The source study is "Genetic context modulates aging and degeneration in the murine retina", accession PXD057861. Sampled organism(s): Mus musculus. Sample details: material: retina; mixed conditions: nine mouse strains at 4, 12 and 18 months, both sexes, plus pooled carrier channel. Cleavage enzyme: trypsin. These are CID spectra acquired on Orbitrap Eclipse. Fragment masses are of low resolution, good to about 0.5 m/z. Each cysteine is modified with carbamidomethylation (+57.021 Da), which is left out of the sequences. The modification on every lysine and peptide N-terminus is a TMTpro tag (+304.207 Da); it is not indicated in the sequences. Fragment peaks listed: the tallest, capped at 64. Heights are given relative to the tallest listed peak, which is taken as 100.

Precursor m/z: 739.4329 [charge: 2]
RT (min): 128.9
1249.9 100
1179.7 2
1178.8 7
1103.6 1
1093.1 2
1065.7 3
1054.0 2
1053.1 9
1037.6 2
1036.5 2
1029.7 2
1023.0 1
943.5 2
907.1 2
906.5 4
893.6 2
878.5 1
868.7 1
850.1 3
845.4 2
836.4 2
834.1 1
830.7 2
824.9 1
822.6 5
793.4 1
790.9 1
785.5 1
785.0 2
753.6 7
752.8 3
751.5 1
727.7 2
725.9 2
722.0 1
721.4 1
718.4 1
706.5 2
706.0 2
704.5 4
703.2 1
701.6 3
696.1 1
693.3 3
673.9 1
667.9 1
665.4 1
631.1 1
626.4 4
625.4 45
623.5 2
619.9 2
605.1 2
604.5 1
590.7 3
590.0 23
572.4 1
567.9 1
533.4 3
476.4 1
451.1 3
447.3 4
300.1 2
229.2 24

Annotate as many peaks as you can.
229.2 → y(2) +PI
822.6 → b(5)
1065.7 → b(8) +AGD
1178.8 → b(9) +L
1249.9 → b(10) +A
1179.7 → b(9) iso1

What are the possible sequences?
* LAYVAAGDLAPI, almost certain